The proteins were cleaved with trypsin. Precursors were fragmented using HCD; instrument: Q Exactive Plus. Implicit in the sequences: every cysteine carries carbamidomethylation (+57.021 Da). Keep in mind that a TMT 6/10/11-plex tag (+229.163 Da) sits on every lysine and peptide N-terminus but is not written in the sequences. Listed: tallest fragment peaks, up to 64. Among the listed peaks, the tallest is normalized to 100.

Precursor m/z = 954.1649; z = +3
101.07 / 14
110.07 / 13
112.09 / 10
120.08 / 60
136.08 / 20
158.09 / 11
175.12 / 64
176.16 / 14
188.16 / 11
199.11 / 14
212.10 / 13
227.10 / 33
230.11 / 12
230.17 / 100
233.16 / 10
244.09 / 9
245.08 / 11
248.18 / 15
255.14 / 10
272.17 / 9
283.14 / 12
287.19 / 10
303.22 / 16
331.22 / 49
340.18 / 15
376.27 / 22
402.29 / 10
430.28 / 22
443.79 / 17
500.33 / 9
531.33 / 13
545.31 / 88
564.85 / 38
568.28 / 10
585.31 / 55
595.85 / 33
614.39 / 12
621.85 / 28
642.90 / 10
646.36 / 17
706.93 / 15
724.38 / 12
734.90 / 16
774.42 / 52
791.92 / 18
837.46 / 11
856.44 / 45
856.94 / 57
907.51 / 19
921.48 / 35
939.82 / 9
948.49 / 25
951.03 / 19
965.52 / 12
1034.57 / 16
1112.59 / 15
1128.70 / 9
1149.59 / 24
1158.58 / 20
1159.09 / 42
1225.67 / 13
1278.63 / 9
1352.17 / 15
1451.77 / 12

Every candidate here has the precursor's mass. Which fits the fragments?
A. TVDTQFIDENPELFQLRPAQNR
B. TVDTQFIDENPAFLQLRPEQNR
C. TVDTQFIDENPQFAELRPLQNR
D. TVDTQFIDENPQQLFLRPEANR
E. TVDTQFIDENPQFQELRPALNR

Result: A, TVDTQFIDENPELFQLRPAQNR.

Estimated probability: 99%
Peak annotations: 101.07 = imm(Q); 112.09 = imm(R-NH3); 120.08 = imm(F); 158.09 = y1-NH3; 175.12 = y1; 199.11 = int. PE-CO; 212.10 = int. NP; 227.10 = int. PE; 230.11 = int. TQ; 230.17 = intact tag; 244.09 = int. EN; 245.08 = int. DE; 303.22 = a1; 331.22 = b1; 340.18 = int. PEL; 402.29 = a2; 430.28 = b2; 545.31 = b3; 568.28 = y5-NH3; 585.31 = y5; 621.85 = y10++; 646.36 = b4; 724.38 = y6-NH3; 734.90 = y12++; 774.42 = b5; 791.92 = y13++; 837.46 = y7-NH3; 856.44 = y14++; 856.94 = y14++ iso1; 921.48 = b6; 948.49 = prec-NH3+++; 965.52 = y8-NH3; 1034.57 = b7; 1112.59 = y9-NH3; 1149.59 = b8; 1158.58 = y19++; 1159.09 = y19++ iso1; 1225.67 = y10-NH3; 1278.63 = b9; 1451.77 = y12-NH3